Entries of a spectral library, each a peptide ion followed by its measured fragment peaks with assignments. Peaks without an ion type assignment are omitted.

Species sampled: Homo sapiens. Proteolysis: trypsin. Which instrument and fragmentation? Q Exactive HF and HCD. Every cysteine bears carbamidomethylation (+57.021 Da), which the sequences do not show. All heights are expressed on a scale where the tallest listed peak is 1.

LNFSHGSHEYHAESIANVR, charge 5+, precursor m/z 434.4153
158.092   0.084 <y1-NH3>
175.120   0.550 <y1>
186.125   0.102 <int(NV-CO)>
200.140   0.096 <a2>
211.109   0.106 <b2-NH3>
214.120   0.060 <int(NV)>
225.098   0.057 <int(SH)>
228.135   0.294 <b2>
257.162   0.074 <y2-NH3>
274.189   0.278 <y2>
371.204   0.233 <y3-NH3>
375.208   0.060 <b3>
388.233   0.962 <y3>
437.194   0.085 <b11³⁺>
442.243   0.278 <y4-NH3>
459.270   1.000 <y4>
503.895   0.098 <b13³⁺>
655.298   0.167 <b11²⁺>
659.385   0.105 <y6>
690.801   0.094 <b12²⁺>
755.328   0.140 <b13²⁺>
789.842   0.227 <b14-H2O²⁺>
798.845   0.131 <b14²⁺>
1172.535   0.061 <b10>
ID confidence: near certain, 99%

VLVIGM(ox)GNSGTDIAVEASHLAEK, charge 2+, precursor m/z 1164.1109
185.165   0.296 <a2>
213.161   1.000 <b2>
270.182   0.097 <int(VIG)>
312.231   0.949 <b3>
347.197   0.227 <y3>
417.220   0.124 <int(VIGM(ox))>
460.280   0.239 <y4>
597.342   0.215 <y5>
684.372   0.285 <y6>
755.408   0.423 <y7>
866.434   0.103 <y8-H2O>
884.451   0.600 <y8>
887.460   0.100 <b9>
919.951   0.093 <y19-CH4SO²⁺>
920.445   0.129 <y19-CH4SO²⁺ M+1>
951.949   0.269 <y19²⁺>
983.529   0.361 <y9>
1008.484   0.340 <y20²⁺>
1049.519   0.099 <y21-NH3²⁺>
1054.562   0.652 <y10>
1058.016   0.114 <y21²⁺>
1058.521   0.206 <y21²⁺ M+1>
1160.541   0.104 <b12>
1167.644   0.322 <y11>
1282.660   0.225 <y12>
1383.709   0.156 <y13>
1440.713   0.393 <y14>
1527.755   0.399 <y15>
1641.788   0.167 <y16>
1902.877   0.435 <y19>
ID confidence: near certain, 99%

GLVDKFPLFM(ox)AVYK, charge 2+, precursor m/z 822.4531
120.082   0.564 <immonium F>
129.103   0.965 <y1-H2O>
136.077   0.517 <immonium Y>
143.119   0.990 <a2>
147.114   0.371 <y1>
171.114   0.531 <b2>
270.185   0.355 <b3>
310.179   0.302 <y2>
618.328   0.425 <b11²⁺>
660.372   0.688 <b6>
813.430   0.253 <precursor-H2O²⁺>
920.527   0.692 <y8-CH4SO>
984.523   1.000 <y8>
1067.596   0.384 <y9-CH4SO>
1131.582   0.409 <y9>
1374.707   0.278 <y11>
ID confidence: near certain, 99%

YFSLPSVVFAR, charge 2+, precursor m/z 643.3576
120.082   0.184 <immonium F>
136.077   0.579 <immonium Y>
173.130   0.039 <int(SL-CO)>
175.120   0.076 <y1>
185.094   0.033 <int(PS)>
201.125   0.020 <int(SL)>
235.111   0.031 <int(FS)>
283.146   0.450 <a2>
311.141   0.232 <b2>
380.162   0.354 <b3-H2O>
383.232   0.030 <int(PSVV)>
388.229   0.073 <y7²⁺>
393.227   0.027 <y3>
398.172   0.223 <b3>
492.296   0.036 <y4>
591.364   0.040 <y5>
678.391   0.071 <y6>
757.439   0.021 <y7-H2O>
758.431   0.041 <y7-NH3>
775.450   1.000 <y7>
888.534   0.071 <y8>
975.569   0.438 <y9>
1122.627   0.041 <y10>
ID confidence: near certain, 99%